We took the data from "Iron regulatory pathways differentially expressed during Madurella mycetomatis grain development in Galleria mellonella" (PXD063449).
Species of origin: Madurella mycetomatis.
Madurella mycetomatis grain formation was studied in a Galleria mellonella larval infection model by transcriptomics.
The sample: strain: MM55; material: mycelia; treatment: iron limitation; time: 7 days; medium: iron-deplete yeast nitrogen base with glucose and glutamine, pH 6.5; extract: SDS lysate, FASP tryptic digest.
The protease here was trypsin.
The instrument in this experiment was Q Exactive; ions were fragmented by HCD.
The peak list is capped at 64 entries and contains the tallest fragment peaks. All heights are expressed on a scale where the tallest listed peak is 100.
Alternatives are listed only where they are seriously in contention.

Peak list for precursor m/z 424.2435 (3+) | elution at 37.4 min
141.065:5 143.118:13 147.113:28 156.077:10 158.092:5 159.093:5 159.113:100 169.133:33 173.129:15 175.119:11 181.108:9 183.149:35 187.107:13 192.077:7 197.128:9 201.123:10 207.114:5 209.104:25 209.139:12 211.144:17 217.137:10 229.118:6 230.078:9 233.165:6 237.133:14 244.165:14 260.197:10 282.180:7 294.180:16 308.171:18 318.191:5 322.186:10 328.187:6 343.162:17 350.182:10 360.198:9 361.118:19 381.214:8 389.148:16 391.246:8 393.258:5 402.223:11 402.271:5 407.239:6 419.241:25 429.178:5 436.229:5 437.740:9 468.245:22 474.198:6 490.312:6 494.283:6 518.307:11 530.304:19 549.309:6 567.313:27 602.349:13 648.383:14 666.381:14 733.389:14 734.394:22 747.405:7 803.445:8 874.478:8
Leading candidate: SVPLAHVVSSFK (99%)
Theoretical neutral mass: 1269.7081 Da; Bond coverage: 10 of 11; Protein: Restriction of telomere capping protein 3 (MMYC01_207427, A0A175VUJ9); Taxon: Madurella mycetomatis; Observed mass: 1269.709 Da
Identified fragments:
mz,ion
147.113,y1
294.180,y2
381.214,y3
468.245,y4
567.313,y5
666.381,y6
803.445,y7
402.223,y7²⁺
874.478,y8
437.740,y8²⁺
494.283,y9²⁺
187.107,b2
159.113,a2
282.180,int. PLA
308.171,int. AHV
322.186,int. LAH
407.239,int. AHVV
419.241,int. PLAH
518.307,int. PLAHV